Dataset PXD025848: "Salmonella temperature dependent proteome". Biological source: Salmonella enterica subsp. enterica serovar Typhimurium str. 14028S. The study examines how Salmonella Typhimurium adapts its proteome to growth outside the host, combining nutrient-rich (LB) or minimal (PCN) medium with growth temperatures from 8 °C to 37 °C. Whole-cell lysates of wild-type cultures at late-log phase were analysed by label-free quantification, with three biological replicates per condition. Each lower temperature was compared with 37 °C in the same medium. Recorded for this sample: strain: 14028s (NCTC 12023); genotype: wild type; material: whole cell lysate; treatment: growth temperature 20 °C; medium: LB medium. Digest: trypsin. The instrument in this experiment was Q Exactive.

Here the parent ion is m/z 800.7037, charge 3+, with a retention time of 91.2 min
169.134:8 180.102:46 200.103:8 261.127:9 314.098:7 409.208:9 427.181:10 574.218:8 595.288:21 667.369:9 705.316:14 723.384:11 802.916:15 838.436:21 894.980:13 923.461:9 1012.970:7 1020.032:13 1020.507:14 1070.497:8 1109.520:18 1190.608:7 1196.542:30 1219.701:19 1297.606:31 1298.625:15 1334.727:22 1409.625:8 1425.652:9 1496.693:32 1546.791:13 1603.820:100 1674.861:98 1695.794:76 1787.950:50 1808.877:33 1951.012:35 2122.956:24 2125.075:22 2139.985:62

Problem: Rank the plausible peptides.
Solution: LM[Oxidation]DDTIAQAQTSGEAEKWFDK
How sure: almost certain, 99%
Could also be: none

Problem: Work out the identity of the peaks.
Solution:
| m/z | ion |
|---|---|
| 200.103 | AQ internal |
| 261.127 | b(2) |
| 409.208 | y(3) |
| 427.181 | b(4)-CH4SO |
| 574.218 | b(5)-H2O |
| 595.288 | y(4) |
| 705.316 | b(6) |
| 723.384 | y(5) |
| 923.461 | y(7) |
| 1012.970 | y(18)²⁺ |
| 1070.497 | y(19)²⁺ |
| 1109.520 | y(9) |
| 1196.542 | y(10) |
| 1297.606 | y(11) |
| 1425.652 | y(12) |
| 1496.693 | y(13) |
| 1695.794 | y(15) |
| 1808.877 | y(16) |
| 2122.956 | y(19)-NH3 |
| 2139.985 | y(19) |

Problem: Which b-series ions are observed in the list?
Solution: b2 and b6.

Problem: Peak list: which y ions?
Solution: y3, y4, y5, y7, y9, y10, y11, y12, y13, y15, y16, y18 and y19.

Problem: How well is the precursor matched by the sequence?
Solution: -2.4 ppm, based on a calculated m/z of 800.7056.

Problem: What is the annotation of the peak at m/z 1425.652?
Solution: The peak at m/z 1425.652 is assigned to y(12), which represents the last 12 residues (QTSGEAEKWFDK), charge 1+.